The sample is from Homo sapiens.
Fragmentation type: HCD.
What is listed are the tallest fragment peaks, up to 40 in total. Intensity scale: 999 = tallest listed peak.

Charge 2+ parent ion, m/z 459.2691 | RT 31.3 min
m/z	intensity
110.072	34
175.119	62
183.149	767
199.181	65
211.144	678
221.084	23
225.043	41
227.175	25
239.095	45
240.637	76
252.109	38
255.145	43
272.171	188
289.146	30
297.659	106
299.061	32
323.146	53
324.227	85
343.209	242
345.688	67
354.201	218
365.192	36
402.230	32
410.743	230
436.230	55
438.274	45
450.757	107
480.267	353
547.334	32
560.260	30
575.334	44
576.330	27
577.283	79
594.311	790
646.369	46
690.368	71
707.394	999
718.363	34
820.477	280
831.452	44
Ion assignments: 175.119 = y(1) +R, 272.171 = y(2) +P, 343.209 = y(3) +A, 480.267 = y(4) +H, 240.637 = y(4)++, 594.311 = y(5) +N, 297.659 = y(5)++, 707.394 = y(6) +I, 354.201 = y(6)++, 820.477 = y(7) +L, 410.743 = y(7)++, 211.144 = b(2) +PL, 324.227 = b(3) +I, 438.274 = b(4) +N, 575.334 = b(5) +H, 646.369 = b(6) +A, 255.145 = y(2)-NH3, 577.283 = y(5)-NH3, 289.146 = y(5)-NH3++, 690.368 = y(6)-NH3, 345.688 = y(6)-NH3++, 402.230 = y(7)-NH3++, 183.149 = a(2), 547.334 = a(5), 450.757 = parent-NH3++, 199.181 = LI-CO internal, 227.175 = LI internal, 252.109 = NH internal, 323.146 = NHA internal, 365.192 = INH internal, 436.230 = INHA internal, 110.072 = H immonium
ID: PLINHAPR (0.99)
Calculated mass: 916.5243 Da | Intensity explained: 96% | Precursor neutral mass: 916.524 Da